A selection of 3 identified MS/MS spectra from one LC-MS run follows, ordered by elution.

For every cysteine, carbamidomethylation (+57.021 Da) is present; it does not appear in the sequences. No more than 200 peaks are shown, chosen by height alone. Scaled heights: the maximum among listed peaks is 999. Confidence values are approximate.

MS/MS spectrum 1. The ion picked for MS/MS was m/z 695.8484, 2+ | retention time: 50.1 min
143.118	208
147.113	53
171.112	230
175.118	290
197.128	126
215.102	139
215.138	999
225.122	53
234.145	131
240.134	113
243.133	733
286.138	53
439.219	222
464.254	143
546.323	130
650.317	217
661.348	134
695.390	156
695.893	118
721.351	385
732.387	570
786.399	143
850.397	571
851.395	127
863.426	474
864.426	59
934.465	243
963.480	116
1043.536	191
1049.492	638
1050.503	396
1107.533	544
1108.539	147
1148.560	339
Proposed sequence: ELVDAMADAAGISK
Match confidence: 0.99
Next best: -
Marked peaks:
143.118	int GI-CO
147.113	y1
171.112	int GI
215.102	int VD
215.138	a2
225.122	b2-H2O
234.145	y2
243.133	b2
286.138	int VDA
439.219	b4-H2O
546.323	y6
661.348	y7
732.387	y8
863.426	y9
864.426	y9 isotope
934.465	y10
1049.492	y11
1050.503	y11 isotope
1148.560	y12

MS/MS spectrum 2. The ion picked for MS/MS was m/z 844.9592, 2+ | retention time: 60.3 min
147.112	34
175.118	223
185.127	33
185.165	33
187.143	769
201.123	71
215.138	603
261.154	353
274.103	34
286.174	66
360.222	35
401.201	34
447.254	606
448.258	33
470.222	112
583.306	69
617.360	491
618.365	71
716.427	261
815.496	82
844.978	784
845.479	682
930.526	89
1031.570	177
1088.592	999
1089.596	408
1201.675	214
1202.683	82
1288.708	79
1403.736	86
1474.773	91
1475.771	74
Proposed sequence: TLADSLGTDVVGISVGGK
Match confidence: 0.99
Next best: -
Marked peaks:
147.112	y1
185.127	int LA
187.143	a2
201.123	int SL
215.138	b2
261.154	y3
274.103	int ADS
286.174	b3
360.222	y4
401.201	b4
447.254	y5
448.258	y5 isotope
470.222	b5-H2O
583.306	b6-H2O
617.360	y7
618.365	y7 isotope
716.427	y8
815.496	y9
930.526	y10
1031.570	y11
1088.592	y12
1089.596	y12 isotope
1201.675	y13
1202.683	y13 isotope
1288.708	y14
1403.736	y15
1474.773	y16
1475.771	y16 isotope

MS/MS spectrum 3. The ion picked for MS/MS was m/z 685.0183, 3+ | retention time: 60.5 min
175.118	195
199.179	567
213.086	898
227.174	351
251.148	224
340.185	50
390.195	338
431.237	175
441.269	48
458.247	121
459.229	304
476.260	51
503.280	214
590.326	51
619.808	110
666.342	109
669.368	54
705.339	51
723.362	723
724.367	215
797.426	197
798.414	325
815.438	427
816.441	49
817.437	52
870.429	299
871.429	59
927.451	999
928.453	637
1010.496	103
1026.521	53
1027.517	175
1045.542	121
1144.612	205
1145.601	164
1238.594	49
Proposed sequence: QPHLPIEPDVGFGYINEK
Match confidence: 0.99
Next best: -
Marked peaks:
213.086	int PD
251.148	int HL
340.185	int PIE
390.195	y3
458.247	b4-H2O
459.229	b4-NH3
476.260	b4
503.280	y4
619.808	y11^2+
666.342	y5
669.368	b6-NH3
723.362	y6
724.367	y6 isotope
797.426	b7-H2O
798.414	b7-NH3
815.438	b7
816.441	b7 isotope
870.429	y7
871.429	y7 isotope
927.451	y8
928.453	y8 isotope
1010.496	b9-NH3
1026.521	y9
1027.517	b9
1238.594	y11

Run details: Digestion of the proteins employed trypsin. Spectra were acquired on Q Exactive.